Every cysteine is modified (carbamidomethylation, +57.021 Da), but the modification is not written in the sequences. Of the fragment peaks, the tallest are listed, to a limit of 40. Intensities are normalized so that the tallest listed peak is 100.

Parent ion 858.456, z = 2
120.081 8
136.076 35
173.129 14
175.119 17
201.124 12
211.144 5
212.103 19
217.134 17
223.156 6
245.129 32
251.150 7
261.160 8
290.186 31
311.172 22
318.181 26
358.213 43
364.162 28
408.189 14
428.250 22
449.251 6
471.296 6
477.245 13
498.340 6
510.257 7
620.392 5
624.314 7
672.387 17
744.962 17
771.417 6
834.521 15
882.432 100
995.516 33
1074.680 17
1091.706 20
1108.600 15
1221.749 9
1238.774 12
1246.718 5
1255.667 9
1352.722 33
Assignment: SLYPFLLPTSSSFTR
How sure: almost certain
Other possibilities: none
PTMs: none
Protein match: Transforming growth factor-beta receptor-associated protein 1 (TGFBRAP1, Q8WUH2)
Neutral mass: 1714.897 Da
Fragment ions:
- y1, 175.119
- y8, 882.432
- y9, 995.516
- y10, 1108.600
- y11, 1255.667
- y12, 1352.722
- b2, 201.124
- a2, 173.129
- PFL internal, 358.213
- YPF internal, 408.189
- PFLL internal, 471.296
- Imm-F, 120.081
- Imm-Y, 136.076

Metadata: Sample origin: Homo sapiens. Sample details: clinical group: histologically normal; time: adult; material: monocytes; extract: basic reversed-phase peptide fractionation; method: basic reversed-phase fractionation, LTQ Orbitrap Elite; fraction: 06. Peptides were fragmented with HCD.